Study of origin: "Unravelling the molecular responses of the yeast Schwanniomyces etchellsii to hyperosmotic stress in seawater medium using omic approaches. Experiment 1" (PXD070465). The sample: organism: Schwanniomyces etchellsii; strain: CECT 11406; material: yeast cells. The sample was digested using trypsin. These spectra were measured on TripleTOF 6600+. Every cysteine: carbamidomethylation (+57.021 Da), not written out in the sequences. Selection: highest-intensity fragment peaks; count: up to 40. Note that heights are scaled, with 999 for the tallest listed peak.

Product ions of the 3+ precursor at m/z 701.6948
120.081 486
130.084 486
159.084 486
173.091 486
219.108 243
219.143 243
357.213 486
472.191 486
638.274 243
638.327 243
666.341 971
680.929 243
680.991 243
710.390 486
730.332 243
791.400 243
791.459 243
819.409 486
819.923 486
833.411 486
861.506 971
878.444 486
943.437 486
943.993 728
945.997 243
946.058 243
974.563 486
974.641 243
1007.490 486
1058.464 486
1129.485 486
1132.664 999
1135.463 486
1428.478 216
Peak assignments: 861.506 (y8), 1132.664 (y11), 943.993 (y18++), 1058.464 (b10), 1129.485 (b11), 130.084 (y1-NH3)
Sequence: SEHPYSNGVSALTTNLLATK (probable, 90%)
Formula: C91H147N25O32; Matched intensity: 28%; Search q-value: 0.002; Order not fixed by the main ion series: S1-E2, H3-V9, T13-K20